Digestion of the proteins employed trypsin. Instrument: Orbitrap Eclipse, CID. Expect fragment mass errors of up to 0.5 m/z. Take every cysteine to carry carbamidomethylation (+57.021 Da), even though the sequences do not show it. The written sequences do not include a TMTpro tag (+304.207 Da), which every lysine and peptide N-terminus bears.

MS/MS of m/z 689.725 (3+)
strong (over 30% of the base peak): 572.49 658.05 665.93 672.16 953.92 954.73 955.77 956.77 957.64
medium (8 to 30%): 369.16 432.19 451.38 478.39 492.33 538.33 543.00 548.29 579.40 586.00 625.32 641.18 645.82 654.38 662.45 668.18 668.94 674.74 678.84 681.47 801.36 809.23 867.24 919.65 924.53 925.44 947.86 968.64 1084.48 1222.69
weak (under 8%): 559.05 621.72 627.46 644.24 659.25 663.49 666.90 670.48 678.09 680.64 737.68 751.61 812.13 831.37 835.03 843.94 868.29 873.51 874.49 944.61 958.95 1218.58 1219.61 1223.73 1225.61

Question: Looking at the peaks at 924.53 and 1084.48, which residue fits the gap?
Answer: Observed difference: 159.95. Matching residue: cysteine (C) with carbamidomethylation. Residue mass: 160.03.

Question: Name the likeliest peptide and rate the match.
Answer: KFVCPECSK [0.90]

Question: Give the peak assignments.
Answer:
b1++: 369.16
y1: 451.38
b3++: 492.33
y2: 538.33
y6++: 543.00
b4++: 572.49
y8++: 665.93
y3-NH3: 681.47
b1: 737.68
b8++: 809.23
y5: 924.53
y5 M+1: 925.44
y6: 1084.48
b5-H2O: 1222.69

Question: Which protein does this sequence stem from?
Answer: Transcription factor Sp3 (SP3, Q02447), residues 680 to 688.

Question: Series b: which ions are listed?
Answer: b1, b3, b4 and b8.